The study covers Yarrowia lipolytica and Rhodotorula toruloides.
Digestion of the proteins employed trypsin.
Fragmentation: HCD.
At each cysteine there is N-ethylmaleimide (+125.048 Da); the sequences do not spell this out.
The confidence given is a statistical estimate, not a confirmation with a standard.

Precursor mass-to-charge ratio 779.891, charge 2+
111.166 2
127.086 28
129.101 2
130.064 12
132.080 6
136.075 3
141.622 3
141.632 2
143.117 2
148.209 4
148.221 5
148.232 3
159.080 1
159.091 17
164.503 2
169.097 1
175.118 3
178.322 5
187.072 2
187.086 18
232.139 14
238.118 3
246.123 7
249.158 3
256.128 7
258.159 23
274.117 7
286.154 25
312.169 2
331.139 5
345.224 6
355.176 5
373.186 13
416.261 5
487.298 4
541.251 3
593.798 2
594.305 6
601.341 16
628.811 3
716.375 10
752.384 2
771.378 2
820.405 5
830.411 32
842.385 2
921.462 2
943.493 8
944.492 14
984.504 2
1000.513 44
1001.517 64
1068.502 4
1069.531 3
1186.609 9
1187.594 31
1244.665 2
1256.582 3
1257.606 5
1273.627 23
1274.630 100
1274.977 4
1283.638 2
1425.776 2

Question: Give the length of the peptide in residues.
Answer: 14 residues long.

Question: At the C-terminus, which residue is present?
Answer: The residue is arginine (R).

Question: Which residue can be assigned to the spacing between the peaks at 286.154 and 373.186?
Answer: The observed gap, 87.032, agrees with the residue mass of serine (S), 87.032.

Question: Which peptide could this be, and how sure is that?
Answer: VWSWGINDNAALGR
Estimated probability: 99%

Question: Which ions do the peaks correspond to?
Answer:
- 175.118: y1
- 232.139: y2
- 345.224: y3
- 416.261: y4
- 487.298: y5
- 601.341: y6
- 716.375: y7
- 830.411: y8
- 943.493: y9
- 1000.513: y10
- 593.798: y11^2
- 1273.627: y12
- 286.154: b2
- 373.186: b3
- 628.811: y12-NH3^2
- 355.176: b3-H2O
- 541.251: b4-H2O
- 258.159: a2
- 771.378: prec-NH3^2
- 246.123: internal-WS-CO
- 274.117: internal-WS
- 331.139: internal-SWG
- 159.091: imm W

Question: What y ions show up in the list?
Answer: y1, y2, y3, y4, y5, y6, y7, y8, y9, y10, y11 and y12.

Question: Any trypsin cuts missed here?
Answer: None.

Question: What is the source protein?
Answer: Regulatorof chromosome condensation (Rt10032_c10g4368, A0A511KIZ7, Rhodotorula toruloides), residues 229 to 242; number of other genes with the same peptide: 2.